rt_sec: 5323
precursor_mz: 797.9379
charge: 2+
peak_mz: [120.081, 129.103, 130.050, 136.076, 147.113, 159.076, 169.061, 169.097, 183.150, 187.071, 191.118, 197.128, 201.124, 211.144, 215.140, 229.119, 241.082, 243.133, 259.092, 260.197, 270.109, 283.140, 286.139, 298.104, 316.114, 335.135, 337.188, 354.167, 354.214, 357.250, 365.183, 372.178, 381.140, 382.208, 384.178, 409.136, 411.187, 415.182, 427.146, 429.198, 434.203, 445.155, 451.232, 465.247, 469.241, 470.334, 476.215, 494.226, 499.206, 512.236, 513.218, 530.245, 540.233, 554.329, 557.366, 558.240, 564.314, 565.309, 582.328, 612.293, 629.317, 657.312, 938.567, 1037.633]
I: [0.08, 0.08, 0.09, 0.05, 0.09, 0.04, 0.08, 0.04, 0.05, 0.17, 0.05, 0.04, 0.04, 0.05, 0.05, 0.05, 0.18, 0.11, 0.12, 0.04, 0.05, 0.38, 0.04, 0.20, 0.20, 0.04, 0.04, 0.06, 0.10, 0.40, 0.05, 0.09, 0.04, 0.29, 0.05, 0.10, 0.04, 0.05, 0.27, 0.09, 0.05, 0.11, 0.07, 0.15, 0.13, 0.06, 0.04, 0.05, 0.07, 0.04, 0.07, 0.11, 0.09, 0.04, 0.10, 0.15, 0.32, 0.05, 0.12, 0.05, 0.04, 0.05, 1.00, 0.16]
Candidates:
#1 EGEELVPGQVSIPLK (secure, 99%)
Mods: none
Error: -0.1 ppm
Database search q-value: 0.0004
Order taken from the database: E1-G2, P7-V10
What each peak is: 147.11: y1; 260.20: y2; 357.25: y3; 470.33: y4; 557.37: y5; 938.57: y9; 1037.63: y10; 187.07: b2; 316.11: b3; 445.16: b4; 558.24: b5; 657.31: b6; 129.10: y1-H2O; 169.06: b2-H2O; 298.10: b3-H2O; 427.15: b4-H2O; 540.23: b5-H2O; 159.08: a2; 530.25: a5; 629.32: a6; 183.15: int IP-CO; 197.13: int VP; 201.12: int SI; 211.14: int IP; 215.14: int EL-CO; 241.08: int EE-H2O; 243.13: int EL; 259.09: int EE; 283.14: int PGQ; 354.17: int EEL-H2O; 372.18: int EEL; 382.21: int VPGQ; 429.20: int GEEL; 469.24: int PGQVS; 582.33: int PGQVSI

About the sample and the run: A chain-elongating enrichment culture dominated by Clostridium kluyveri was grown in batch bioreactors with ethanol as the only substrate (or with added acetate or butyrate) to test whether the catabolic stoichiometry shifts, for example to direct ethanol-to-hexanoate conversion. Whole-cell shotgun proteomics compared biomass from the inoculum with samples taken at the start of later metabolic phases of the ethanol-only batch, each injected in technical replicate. Cell pellets lysed by bead beating in TEAB/NaDOC/B-PER, TCA precipitation, reduction, alkylation, trypsin digestion, HLB SPE; nanoLC C18 (EASY-nLC 1200) with Q Exactive Plus Orbitrap, DDA top 10, label-free quantification. Conditions of this sample: organism: Clostridium kluyveri-dominated enrichment culture; material: cell pellet; medium: mineral medium. Protein cleavage by trypsin. Peptides were fragmented with HCD.